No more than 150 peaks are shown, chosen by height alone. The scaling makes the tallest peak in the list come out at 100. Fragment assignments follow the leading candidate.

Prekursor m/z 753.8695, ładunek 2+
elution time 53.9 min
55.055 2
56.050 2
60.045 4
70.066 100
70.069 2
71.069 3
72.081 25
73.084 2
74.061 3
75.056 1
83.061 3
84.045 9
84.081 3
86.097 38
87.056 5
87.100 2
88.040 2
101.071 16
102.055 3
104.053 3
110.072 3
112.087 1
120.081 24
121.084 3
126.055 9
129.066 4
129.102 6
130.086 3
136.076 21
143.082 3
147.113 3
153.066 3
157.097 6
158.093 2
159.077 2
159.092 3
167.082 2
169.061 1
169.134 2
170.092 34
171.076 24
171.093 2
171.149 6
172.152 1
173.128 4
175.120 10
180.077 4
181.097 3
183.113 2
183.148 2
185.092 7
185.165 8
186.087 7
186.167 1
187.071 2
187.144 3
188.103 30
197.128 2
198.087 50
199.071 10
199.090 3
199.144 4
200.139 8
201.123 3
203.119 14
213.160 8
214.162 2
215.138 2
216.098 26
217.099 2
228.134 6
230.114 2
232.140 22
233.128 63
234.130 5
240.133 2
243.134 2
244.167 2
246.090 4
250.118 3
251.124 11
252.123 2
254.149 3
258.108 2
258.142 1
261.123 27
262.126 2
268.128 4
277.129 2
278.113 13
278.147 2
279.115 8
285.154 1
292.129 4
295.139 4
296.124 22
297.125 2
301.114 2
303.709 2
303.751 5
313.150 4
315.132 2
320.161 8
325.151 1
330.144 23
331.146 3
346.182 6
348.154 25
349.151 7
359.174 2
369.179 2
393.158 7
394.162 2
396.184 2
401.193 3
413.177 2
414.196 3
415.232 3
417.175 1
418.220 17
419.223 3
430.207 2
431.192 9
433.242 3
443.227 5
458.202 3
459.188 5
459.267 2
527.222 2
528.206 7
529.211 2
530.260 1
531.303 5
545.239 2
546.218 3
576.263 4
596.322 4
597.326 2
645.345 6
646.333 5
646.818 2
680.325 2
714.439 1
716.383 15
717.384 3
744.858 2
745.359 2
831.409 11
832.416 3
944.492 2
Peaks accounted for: 60.05 is immonium S, 70.07 is immonium P, 71.07 is immonium P iso1, 84.05 is immonium Q-NH3, 86.10 is immonium L/I, 87.06 is immonium N, 87.10 is immonium L/I iso1, 88.04 is immonium D, 101.07 is a1, 112.09 is immonium R-NH3, 136.08 is immonium Y, 157.10 is internal SP-CO, 158.09 is y1-NH3, 159.08 is internal DA-CO, 159.09 is immonium W, 167.08 is internal SP-H2O, 173.13 is internal SI-CO, 175.12 is y1, 183.11 is internal SI-H2O, 185.09 is internal SP, 186.09 is internal AN, 187.07 is internal DA, 188.10 is a2, 198.09 is b2-H2O, 199.07 is b2-NH3, 199.09 is b2-H2O iso1, 200.14 is internal NL-CO, 201.12 is internal SI, 216.10 is b2, 217.10 is b2 iso1, 228.13 is internal NL, 232.14 is y2, 233.13 is internal PY-CO, 234.13 is internal PY-CO iso1, 261.12 is internal PY, 262.13 is internal PY iso1, 285.15 is a3, 295.14 is b3-H2O, 296.12 is b3-NH3, 297.13 is b3-NH3 iso1, 301.11 is internal DAN, 313.15 is b3, 330.14 is internal SPY-H2O, 331.15 is internal SPY-H2O iso1, 348.15 is internal SPY, 401.19 is y3-NH3, 414.20 is internal IDAN, 418.22 is y3, 419.22 is y3 iso1, 458.20 is b4-H2O, 459.19 is b4-NH3, 531.30 is y4, 545.24 is b5-H2O, 546.22 is b5-NH3, 576.26 is internal PYSID, 645.35 is y5, 716.38 is y6, 717.38 is y6 iso1, 744.86 is precursor-H2O++, 745.36 is precursor-NH3++, 831.41 is y7, 832.42 is y7 iso1, 944.49 is y8
What it could be:
#1 QSPYSIDANLWGR (99%)
Modifications: none
Chemical formula: C67H99N19O21
Theoretical neutral mass: 1505.7263 Da
Cleavages seen: 10 of 12
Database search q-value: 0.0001
From protein: Argininosuccinate synthase (argG, A0A3F3H339)
Species: Fructobacillus tropaeoli
Order taken from the database: Q1-S2, Y4-S5

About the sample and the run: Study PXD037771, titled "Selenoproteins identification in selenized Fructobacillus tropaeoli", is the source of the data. Source species: Fructobacillus tropaeoli. Conditions of this sample: strain: CRL 2034; material: cell-free extract; medium: MRSf; time: 24 h growth; extract: size-exclusion chromatography selenium peak fraction, trypsin digest. Proteins were cut into peptides with trypsin. Acquisition details: instrument Q Exactive HF, fragmentation HCD.